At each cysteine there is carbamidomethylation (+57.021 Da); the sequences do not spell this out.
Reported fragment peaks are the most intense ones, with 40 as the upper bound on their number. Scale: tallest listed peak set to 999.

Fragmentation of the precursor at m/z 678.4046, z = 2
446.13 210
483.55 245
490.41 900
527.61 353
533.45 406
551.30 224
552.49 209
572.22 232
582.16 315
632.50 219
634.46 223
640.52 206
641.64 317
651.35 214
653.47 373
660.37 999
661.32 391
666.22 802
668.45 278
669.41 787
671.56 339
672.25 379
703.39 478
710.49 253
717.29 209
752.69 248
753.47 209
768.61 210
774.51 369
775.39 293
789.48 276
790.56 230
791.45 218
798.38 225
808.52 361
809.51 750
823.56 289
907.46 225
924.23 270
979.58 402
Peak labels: 533.45 y5 | 703.39 y7 +GL | 774.51 y8 +A | 653.47 b6 | 710.49 b7 +G | 823.56 b8 +L | 669.41 precursor-H2O 2+
Likeliest peptide: LQQVLAGLSAVTR, probability 90%
Mods: none; Calculated monoisotopic mass: 1354.7932 Da; Precursor mass error: +1.0 ppm; Backbone bonds with an ion: 4 of 12; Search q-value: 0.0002; Source protein: Tubulin-specific chaperone D (TBCD, A0A9L0T322); Position in protein: 791-803; Observed mass: 1354.795 Da; Residues whose order the peaks leave open: L1-L5, S9-R13

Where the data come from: Species: Equus caballus. The sample was digested using trypsin. Mass spectrometer used: Orbitrap Fusion. Fragment tolerance: 0.5 m/z.